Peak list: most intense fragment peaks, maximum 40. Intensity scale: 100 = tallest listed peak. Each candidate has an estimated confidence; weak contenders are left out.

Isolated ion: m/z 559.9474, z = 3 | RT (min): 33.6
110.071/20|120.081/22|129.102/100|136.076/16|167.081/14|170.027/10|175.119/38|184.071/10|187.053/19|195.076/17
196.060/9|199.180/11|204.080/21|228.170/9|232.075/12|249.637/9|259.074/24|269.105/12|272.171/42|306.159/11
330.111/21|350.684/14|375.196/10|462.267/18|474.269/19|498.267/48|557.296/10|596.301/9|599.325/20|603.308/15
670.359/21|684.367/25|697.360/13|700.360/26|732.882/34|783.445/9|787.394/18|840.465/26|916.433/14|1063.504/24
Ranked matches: {"GC[Propionamide]GVVKFESPEVAER": "leaning, 75%", "something else": "doubtful, 25%"}
Observed mass: 1676.820 Da
Fragment matches: y1+ 175.12, y3+ 375.20, y4+ 474.27, y5+ 603.31, y6+ 700.36, y6++ 350.68, y7+ 787.39, y8+ 916.43, y9+ 1063.50, y10++ 596.30, b2+ 232.08, a2+ 204.08, imm. F 120.08

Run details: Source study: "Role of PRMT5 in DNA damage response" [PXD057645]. Species sampled: Homo sapiens. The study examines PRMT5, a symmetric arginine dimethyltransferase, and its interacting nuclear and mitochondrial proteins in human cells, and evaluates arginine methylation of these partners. Protein digestion was performed with trypsin. For these measurements the instrument was Orbitrap Exploris 240 and fragmentation was done by HCD.